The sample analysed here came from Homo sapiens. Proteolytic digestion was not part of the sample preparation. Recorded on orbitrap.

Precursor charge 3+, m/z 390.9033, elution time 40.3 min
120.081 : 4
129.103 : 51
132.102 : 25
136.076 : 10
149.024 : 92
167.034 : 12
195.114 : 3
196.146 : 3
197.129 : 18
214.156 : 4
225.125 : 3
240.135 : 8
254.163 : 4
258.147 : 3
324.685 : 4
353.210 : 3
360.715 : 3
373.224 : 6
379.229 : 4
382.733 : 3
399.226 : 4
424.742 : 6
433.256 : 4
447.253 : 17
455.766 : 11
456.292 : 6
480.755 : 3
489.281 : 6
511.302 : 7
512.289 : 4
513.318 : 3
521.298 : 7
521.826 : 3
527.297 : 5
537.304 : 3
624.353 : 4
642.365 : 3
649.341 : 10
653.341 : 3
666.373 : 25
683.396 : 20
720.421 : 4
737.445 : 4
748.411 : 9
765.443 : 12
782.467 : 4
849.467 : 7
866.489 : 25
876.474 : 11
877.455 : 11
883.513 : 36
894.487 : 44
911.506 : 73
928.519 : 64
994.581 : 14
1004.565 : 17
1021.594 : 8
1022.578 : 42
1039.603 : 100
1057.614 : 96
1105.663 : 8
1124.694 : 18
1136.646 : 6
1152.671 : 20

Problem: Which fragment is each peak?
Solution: y1 +L = 132.102 | y8++ = 521.826 | b4 = 527.297 | b5 +R = 683.396 | b6 +V = 782.467 | b7 +E = 911.506 | b8 +K = 1039.603 | b2-NH3 = 225.125 | b5-NH3 = 666.373 | b6-NH3 = 765.443 | b6-H2O++ = 382.733 | b7-NH3 = 894.487 | b7-H2O++ = 447.253 | b8-H2O = 1021.594 | b8-NH3 = 1022.578 | b8-H2O++ = 511.302 | a2 = 214.156 | a7 = 883.513 | RVEK internal = 513.318

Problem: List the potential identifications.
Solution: QLRERVEKL
Probability correct: 0.99